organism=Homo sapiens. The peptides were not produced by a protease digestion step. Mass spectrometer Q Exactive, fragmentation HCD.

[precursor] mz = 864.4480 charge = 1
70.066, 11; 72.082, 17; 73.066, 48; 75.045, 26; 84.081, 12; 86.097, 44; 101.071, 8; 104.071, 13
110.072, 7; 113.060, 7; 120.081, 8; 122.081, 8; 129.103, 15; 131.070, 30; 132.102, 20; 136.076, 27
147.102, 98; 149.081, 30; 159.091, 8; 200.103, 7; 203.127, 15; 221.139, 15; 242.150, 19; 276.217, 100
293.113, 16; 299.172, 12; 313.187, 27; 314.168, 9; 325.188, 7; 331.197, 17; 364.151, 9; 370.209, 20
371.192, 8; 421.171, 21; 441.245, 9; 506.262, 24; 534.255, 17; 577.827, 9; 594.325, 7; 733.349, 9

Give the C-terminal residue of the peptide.
Leucine or isoleucine (L/I)

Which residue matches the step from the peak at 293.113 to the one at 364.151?
Delta = 71.038; match: alanine (A) (residue mass 71.037).

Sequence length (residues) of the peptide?
8 residues.

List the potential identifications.
YEAGIQAL
ID confidence: high, 99%

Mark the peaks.
86.10: imm L/I, 101.07: imm Q, 132.10: y1, 136.08: imm Y, 242.15: internal-AGI, 293.11: b2, 299.17: internal-GIQ, 313.19: y3-H2O, 331.20: y3, 364.15: b3, 370.21: internal-AGIQ, 371.19: internal-EAGI, 421.17: b4, 506.26: a5, 534.26: b5, 733.35: b7

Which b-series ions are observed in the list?
b2, b3, b4, b5 and b7.

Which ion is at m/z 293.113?
m/z 293.113 is due to b2, that is, the first 2 residues (YE), charge 1+.

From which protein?
Neurabin-2 (PPP1R9B, Q96SB3), residues 23 to 30.

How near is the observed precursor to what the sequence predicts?
+2.1 ppm, based on a calculated m/z of 864.4462.